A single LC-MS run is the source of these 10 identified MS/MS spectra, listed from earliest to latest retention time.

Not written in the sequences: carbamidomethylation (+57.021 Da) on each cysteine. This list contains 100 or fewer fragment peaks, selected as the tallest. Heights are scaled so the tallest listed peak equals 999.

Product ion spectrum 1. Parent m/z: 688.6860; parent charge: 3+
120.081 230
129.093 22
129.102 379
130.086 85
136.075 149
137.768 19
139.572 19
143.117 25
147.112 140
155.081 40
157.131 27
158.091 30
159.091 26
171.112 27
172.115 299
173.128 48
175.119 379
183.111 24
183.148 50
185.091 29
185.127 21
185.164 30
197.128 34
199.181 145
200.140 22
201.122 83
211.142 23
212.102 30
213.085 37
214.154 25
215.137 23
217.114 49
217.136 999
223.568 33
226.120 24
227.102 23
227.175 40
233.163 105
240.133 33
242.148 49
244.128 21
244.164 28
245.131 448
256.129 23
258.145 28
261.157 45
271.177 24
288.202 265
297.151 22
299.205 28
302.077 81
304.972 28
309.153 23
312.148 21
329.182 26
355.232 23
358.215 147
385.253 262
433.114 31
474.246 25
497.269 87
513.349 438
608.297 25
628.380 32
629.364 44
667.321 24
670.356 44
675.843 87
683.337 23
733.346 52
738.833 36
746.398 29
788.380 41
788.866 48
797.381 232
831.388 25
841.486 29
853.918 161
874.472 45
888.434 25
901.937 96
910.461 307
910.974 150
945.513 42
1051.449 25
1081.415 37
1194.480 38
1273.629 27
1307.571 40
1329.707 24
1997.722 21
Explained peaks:
* 217.136 = a2+
* 245.131 = b2+
* 513.349 = y4+
* 175.119 = y1+
* 910.461 = y16++
* 288.202 = y2+
* 385.253 = y3+
* 797.381 = y14++
* 853.918 = y15++
* 358.215 = b3+
* 199.181 = internal-IL-CO
* 901.937 = y16-NH3++
* 733.346 = y13++
* 183.148 = internal-PL-CO
* 242.148 = internal-IQ
* 788.866 = y14-NH3++
* 788.380 = y14-H2O++
* 227.175 = internal-IL
* 628.380 = y5+
* 158.091 = y1-NH3+
* 841.486 = y7+
* 831.388 = b15-H2O++
* 214.154 = internal-IQ-CO
* 271.177 = y2-NH3+
* 355.232 = internal-LIQ
* 211.142 = internal-PL
* 244.128 = internal-DK
Match: MILIQDGSQNTNVDKPLR, carrying a sodium ion in place of a proton (+21.982 Da) at an undetermined site
Estimated confidence: highly likely, 90%
Alternatives: none
Protein's organism: Mus musculus

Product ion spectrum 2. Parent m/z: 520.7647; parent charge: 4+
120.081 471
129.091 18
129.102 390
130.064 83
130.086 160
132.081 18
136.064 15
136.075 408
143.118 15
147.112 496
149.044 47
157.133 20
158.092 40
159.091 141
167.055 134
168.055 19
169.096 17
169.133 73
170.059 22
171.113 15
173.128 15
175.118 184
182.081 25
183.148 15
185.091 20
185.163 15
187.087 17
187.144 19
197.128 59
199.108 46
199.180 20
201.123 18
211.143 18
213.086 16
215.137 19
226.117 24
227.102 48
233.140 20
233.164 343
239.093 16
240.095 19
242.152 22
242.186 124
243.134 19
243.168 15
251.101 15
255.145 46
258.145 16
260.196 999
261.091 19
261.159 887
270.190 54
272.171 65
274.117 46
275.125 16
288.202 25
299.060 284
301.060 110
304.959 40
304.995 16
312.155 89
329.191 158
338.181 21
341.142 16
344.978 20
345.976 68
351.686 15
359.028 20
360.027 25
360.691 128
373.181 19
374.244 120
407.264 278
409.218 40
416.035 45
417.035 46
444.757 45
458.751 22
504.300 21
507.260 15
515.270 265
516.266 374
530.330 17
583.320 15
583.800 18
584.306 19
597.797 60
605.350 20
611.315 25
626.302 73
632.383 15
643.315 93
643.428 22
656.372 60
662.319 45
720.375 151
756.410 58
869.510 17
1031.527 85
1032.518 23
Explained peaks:
* 136.075 = imm(Y)
* 516.266 = b9++
* 515.270 = y4+
* 175.118 = y1+
* 329.191 = y3+
* 720.375 = b6+
* 159.091 = imm(W)
* 360.691 = b6++
* 312.155 = internal-DPV
* 1031.527 = b9+
* 626.302 = y5-NH3+
* 272.171 = y2+
* 597.797 = b10++
* 756.410 = y6+
* 270.190 = b2+
* 255.145 = y2-NH3+
* 662.319 = b11++
* 409.218 = b7++
* 158.092 = y1-NH3+
* 458.751 = b8++
* 504.300 = b4+
* 605.350 = b5+
* 351.686 = b6-H2O++
* 507.260 = b9-H2O++
Match: RIPHTDPVDYELQWGPR with an M+1 precursor
Estimated confidence: almost certain, 99%
Alternatives: none
Modified residues: none
Explained intensity: 28%
Protein's organism: Mus musculus

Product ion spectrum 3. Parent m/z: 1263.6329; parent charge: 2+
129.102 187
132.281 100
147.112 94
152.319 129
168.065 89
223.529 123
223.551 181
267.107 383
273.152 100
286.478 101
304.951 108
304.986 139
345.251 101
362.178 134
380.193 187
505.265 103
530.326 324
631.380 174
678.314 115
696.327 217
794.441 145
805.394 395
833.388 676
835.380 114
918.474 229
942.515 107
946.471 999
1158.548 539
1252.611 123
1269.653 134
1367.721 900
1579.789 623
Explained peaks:
* 946.471 = b8+
* 1367.721 = y12+
* 833.388 = b7+
* 1579.789 = y14+
* 1158.548 = b10+
* 805.394 = a7+
* 267.107 = b2+
* 530.326 = y5+
* 918.474 = a8+
* 696.327 = b6+
* 129.102 = y1-H2O+
* 380.193 = b3+
* 631.380 = y6+
* 794.441 = y7+
* 362.178 = b3-H2O+
* 678.314 = b6-H2O+
* 345.251 = y3+
* 147.112 = y1+
Match: HELSTQHIPDPETVFYTGQVVK with an M+1 precursor
Estimated confidence: almost certain, 99%
Alternatives: none
Modified residues: none
Explained intensity: 80%
Protein's organism: Mus musculus

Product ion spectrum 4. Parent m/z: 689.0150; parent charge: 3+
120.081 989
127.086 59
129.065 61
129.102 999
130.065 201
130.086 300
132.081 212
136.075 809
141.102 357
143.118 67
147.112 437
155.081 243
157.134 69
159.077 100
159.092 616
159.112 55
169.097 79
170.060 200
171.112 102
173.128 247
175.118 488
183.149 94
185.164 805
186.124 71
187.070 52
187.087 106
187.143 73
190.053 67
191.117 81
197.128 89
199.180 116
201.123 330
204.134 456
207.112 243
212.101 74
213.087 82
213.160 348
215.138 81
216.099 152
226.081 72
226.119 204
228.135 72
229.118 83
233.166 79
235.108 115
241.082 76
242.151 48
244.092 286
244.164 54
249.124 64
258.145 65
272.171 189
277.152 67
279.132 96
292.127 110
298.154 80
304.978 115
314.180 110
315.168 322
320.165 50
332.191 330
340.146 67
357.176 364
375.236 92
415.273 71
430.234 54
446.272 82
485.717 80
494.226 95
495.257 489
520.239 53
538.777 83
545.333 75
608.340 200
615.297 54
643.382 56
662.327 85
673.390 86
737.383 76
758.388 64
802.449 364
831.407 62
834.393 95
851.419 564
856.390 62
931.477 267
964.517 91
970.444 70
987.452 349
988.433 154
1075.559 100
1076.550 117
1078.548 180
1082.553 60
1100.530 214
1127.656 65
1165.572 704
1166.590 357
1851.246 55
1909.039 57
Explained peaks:
* 129.102 = y1-H2O+
* 136.075 = imm(Y)
* 159.092 = imm(W)
* 851.419 = y7+
* 495.257 = y4+
* 204.134 = y2+
* 147.112 = y1+
* 357.176 = internal-INE
* 987.452 = b8+
* 332.191 = y3+
* 315.168 = y3-NH3+
* 130.086 = y1-NH3+
* 1100.530 = b9+
* 608.340 = y5+
* 314.180 = y3-H2O+
* 834.393 = y7-NH3+
* 494.226 = b8++
* 964.517 = y8+
* 298.154 = b2-NH3+
* 485.717 = b8-NH3++
* 737.383 = y6+
* 186.124 = y2-H2O+
* 970.444 = b8-NH3+
* 520.239 = internal-NELY
Match: WKQTEQADLINELYQGK with an M+1 precursor
Estimated confidence: almost certain, 99%
Alternatives: none
Modified residues: none
Explained intensity: 38%
Protein's organism: Mus musculus

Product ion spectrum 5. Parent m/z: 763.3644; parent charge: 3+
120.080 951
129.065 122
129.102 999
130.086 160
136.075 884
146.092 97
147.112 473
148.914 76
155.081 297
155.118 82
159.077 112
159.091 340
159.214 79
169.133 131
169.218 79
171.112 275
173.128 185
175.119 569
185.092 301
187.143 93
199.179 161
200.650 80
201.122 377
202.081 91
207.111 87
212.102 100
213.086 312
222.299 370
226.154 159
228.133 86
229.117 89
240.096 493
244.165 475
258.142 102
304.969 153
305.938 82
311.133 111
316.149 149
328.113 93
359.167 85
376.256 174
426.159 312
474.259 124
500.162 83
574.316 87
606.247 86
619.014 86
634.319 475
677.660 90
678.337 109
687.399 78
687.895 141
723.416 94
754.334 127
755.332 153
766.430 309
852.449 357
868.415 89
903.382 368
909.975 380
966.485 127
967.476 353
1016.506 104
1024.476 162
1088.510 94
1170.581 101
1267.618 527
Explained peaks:
* 129.102 = y1-H2O+
* 120.080 = imm(F)
* 136.075 = imm(Y)
* 1267.618 = y12+
* 240.096 = b2-NH3+
* 634.319 = y12++
* 244.165 = y2+
* 147.112 = y1+
* 903.382 = b8-H2O+
* 426.159 = b4-NH3+
* 130.086 = y1-NH3+
* 226.154 = y2-H2O+
* 316.149 = internal-SLD
* 966.485 = y9+
* 311.133 = b3-NH3+
* 1170.581 = y11+
* 677.660 = y19+++
* 574.316 = y5+
* 606.247 = b5+
* 359.167 = internal-PGFG
Match: QQADYSLDVPGFGTSFSDKPK with an M+1 precursor
Estimated confidence: highly likely, 90%
Alternatives: none
Modified residues: none
Explained intensity: 47%
Protein's organism: Mus musculus

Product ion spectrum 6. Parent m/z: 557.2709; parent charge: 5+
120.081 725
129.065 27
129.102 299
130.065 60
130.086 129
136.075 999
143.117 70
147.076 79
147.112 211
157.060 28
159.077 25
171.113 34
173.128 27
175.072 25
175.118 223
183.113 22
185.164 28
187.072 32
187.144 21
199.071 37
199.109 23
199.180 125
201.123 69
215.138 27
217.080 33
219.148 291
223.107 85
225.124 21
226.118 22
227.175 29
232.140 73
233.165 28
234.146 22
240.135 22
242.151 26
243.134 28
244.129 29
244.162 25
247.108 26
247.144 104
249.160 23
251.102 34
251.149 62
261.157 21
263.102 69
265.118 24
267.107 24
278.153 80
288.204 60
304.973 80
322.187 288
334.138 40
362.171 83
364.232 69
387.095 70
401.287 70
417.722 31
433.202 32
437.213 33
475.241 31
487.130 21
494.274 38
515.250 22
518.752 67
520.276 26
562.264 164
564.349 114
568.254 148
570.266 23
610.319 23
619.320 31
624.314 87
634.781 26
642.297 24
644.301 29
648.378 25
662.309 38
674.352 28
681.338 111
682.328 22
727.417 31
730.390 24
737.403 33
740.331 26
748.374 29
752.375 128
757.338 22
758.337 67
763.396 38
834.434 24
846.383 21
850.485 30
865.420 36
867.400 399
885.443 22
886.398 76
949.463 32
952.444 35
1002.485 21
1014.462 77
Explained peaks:
* 136.075 = imm(Y)
* 129.102 = y1-H2O+
* 147.112 = y1+
* 562.264 = y10++
* 130.086 = y1-NH3+
* 199.180 = a2+
* 247.144 = b4++
* 624.314 = b5+
* 278.153 = y2+
* 364.232 = b3+
* 518.752 = y9++
* 494.274 = b8++
* 763.396 = y6+
* 737.403 = b6+
* 949.463 = y8+
* 475.241 = y8++
* 417.722 = y7++
* 619.320 = b10++
* 850.485 = b7+
* 227.175 = b2+
* 674.352 = b11-H2O++
* 520.276 = y4+
* 648.378 = y5+
* 834.434 = y7+
* 610.319 = b10-H2O++
Match: LLHEMLLHYSQEYSSDADKELMK with an M+2 precursor
Estimated confidence: almost certain, 99%
Alternatives: none
Modified residues: none
Explained intensity: 36%
Protein's organism: Mus musculus

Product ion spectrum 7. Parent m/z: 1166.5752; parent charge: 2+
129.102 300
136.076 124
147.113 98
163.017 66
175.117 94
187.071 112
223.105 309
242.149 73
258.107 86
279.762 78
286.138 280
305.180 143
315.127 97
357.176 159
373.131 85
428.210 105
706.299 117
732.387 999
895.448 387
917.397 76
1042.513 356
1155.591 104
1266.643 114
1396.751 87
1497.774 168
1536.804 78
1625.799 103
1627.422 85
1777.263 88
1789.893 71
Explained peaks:
* 732.387 = y7+
* 895.448 = y8+
* 1042.513 = y9+
* 129.102 = y1-H2O+
* 286.138 = b3+
* 1497.774 = y13+
* 357.176 = b4+
* 305.180 = y3+
* 136.076 = imm(Y)
* 706.299 = b7+
* 1266.643 = y11-NH3+
* 187.071 = internal-DA
* 428.210 = b5+
* 1155.591 = y10+
* 147.113 = y1+
* 1396.751 = y12+
* 258.107 = internal-DAA
* 373.131 = internal-DAAD
* 917.397 = b9-H2O+
* 242.149 = internal-IQ
Match: GIDAADYQTIQIFYPSKDGTK with an M+1 precursor
Estimated confidence: almost certain, 99%
Alternatives: none
Modified residues: none
Explained intensity: 79%
Protein's organism: Mus musculus

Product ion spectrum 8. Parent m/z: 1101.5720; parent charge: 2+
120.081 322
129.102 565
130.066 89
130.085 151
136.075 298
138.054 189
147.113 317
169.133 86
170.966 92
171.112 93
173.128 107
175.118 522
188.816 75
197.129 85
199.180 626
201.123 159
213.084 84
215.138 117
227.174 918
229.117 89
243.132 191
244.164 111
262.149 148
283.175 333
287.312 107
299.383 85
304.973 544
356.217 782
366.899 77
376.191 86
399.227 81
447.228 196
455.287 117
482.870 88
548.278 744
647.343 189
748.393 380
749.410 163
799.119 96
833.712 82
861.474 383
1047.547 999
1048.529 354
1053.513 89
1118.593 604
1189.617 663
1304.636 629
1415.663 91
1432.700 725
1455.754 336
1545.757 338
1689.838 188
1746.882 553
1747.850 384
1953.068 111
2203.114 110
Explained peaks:
* 1047.547 = y10+
* 227.174 = b2+
* 356.217 = b3+
* 548.278 = y5+
* 1432.700 = y14+
* 1189.617 = y12+
* 1304.636 = y13+
* 199.180 = a2+
* 1118.593 = y11+
* 1746.882 = y18+
* 175.118 = y1+
* 861.474 = y8+
* 748.393 = y7+
* 1545.757 = y15+
* 447.228 = y4+
* 243.132 = internal-LE
* 647.343 = y6+
* 1689.838 = y17+
* 201.123 = internal-SL
* 262.149 = y2+
* 215.138 = internal-LT
* 455.287 = b4+
* 173.128 = internal-SL-CO
* 1415.663 = y14-NH3+
* 229.117 = internal-EV
* 376.191 = y3+
* 197.129 = internal-LT-H2O
Match: ILEVGGSLQDAAGELTVTANSR with an M+1 precursor
Estimated confidence: almost certain, 99%
Alternatives: none
Modified residues: none
Explained intensity: 66%
Protein's organism: Mus musculus

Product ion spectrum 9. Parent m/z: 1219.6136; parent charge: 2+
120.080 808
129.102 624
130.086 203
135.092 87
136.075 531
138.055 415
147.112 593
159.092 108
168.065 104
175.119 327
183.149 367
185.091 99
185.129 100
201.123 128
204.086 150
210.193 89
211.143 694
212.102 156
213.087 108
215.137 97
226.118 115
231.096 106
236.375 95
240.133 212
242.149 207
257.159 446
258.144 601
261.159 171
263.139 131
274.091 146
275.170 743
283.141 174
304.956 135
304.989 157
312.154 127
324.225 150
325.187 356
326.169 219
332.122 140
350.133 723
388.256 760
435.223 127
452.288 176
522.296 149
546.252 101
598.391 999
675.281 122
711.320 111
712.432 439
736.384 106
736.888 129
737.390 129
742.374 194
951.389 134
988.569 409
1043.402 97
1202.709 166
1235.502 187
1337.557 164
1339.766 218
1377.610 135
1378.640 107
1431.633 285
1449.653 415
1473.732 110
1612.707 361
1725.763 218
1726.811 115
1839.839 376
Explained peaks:
* 598.391 = y5+
* 120.080 = imm(F)
* 388.256 = y3+
* 275.170 = y2+
* 350.133 = b3+
* 211.143 = internal-PL
* 129.102 = y1-H2O+
* 258.144 = y2-NH3+
* 147.112 = y1+
* 136.075 = imm(Y)
* 257.159 = y2-H2O+
* 712.432 = y6+
* 1449.653 = b12+
* 988.569 = y8+
* 1839.839 = b15+
* 183.149 = internal-PL-CO
* 1612.707 = b13+
* 325.187 = internal-LNP
* 1431.633 = b12-H2O+
* 1339.766 = y11+
* 242.149 = internal-LQ
* 130.086 = y1-NH3+
* 452.288 = internal-PLLQ
* 1202.709 = y10+
* 212.102 = internal-NP
* 324.225 = internal-PLL
* 332.122 = b3-H2O+
* 951.389 = b8+
* 213.087 = internal-TE-H2O
* 231.096 = internal-TE
* 546.252 = b5-H2O+
* 215.137 = internal-LT
Match: FSDLTEEEFHTIYLNPLLQK with an M+1 precursor
Estimated confidence: almost certain, 99%
Alternatives: none
Modified residues: none
Explained intensity: 69%
Protein's organism: Mus musculus

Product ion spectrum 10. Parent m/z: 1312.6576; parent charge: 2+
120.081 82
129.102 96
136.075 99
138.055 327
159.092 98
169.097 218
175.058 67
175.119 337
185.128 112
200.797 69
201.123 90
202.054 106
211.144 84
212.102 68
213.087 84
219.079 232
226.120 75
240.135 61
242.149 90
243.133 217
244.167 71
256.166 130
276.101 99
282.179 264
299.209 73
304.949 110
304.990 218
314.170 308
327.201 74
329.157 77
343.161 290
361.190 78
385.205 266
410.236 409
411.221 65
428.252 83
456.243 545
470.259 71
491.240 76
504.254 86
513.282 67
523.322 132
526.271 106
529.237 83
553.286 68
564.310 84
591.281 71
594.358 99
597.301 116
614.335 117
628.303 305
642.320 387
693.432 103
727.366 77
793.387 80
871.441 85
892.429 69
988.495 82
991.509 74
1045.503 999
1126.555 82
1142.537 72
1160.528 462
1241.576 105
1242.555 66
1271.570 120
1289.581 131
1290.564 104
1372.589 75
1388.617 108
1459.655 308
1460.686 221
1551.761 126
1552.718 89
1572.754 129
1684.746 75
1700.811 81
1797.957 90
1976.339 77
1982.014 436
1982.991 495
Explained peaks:
* 1045.503 = y10+
* 456.243 = b5+
* 1160.528 = y11+
* 1982.014 = y19+
* 410.236 = internal-PALQ
* 642.320 = b6+
* 1459.655 = y14+
* 314.170 = internal-ALE
* 628.303 = y5+
* 385.205 = b4+
* 282.179 = internal-PAL
* 523.322 = internal-PALQI
* 1289.581 = y12+
* 256.166 = b3+
* 1572.754 = y15+
* 1271.570 = y12-H2O+
* 1388.617 = y13+
* 594.358 = internal-PALQIA
* 159.092 = imm(W)
* 129.102 = y1-H2O+
* 428.252 = a5+
* 120.081 = imm(F)
* 988.495 = y9+
* 1700.811 = y16+
* 727.366 = y6+
* 491.240 = y4+
* 991.509 = y19++
* 1142.537 = y11-H2O+
Match: AALEAWPALQIAVEN[Deamidated]GFGGVHSQEK with an M+1 precursor
Estimated confidence: highly likely, 90%
Alternatives: none
Modified residues: deamidation on N15
Explained intensity: 50%
Protein's organism: Mus musculus

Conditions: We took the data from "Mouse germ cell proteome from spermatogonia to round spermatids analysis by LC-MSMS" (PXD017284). This one is from Mus musculus. Conditions of this sample: material: male germ cells; fraction: fraction 3. Peptides were generated by digestion with trypsin. These are HCD spectra acquired on Q Exactive HF.